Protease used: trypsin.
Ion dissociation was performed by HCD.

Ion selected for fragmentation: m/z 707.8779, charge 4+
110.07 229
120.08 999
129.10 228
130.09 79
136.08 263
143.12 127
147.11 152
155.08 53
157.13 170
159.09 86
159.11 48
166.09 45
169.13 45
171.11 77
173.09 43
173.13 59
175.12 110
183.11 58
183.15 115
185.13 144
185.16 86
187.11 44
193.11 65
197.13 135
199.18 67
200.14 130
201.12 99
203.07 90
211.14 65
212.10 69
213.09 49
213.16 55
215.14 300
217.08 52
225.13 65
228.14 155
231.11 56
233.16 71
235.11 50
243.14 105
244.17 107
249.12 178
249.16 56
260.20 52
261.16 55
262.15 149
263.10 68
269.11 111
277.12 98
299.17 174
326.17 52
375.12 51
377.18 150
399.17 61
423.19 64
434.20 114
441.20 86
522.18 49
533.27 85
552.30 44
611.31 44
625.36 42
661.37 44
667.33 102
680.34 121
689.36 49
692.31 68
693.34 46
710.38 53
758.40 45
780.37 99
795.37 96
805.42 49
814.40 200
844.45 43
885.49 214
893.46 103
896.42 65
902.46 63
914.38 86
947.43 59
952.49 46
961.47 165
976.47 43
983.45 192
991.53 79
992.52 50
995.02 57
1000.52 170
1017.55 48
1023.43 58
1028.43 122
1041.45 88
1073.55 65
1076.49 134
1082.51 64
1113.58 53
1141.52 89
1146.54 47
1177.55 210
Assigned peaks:
ion	m/z
y1 +K	147.11
y5	661.37
y8 +AWV	1017.55
y14++	844.45
y17++ +SVD	995.02
b2 +IN	228.14
y1-H2O	129.10
y1-NH3	130.09
y15-NH3++	893.46
b4-NH3	441.20
a2	200.14
immonium H	110.07
immonium F	120.08
immonium W	159.09
Call: INTEILGVSVDSVFSHLAWVQTERK
Conf.: 45%
Could also be: LNTEILGVSVDSVFSHLAWVQTERK (45%)
Leucine and isoleucine cannot be told apart here.
Observed mass: 2827.482 Da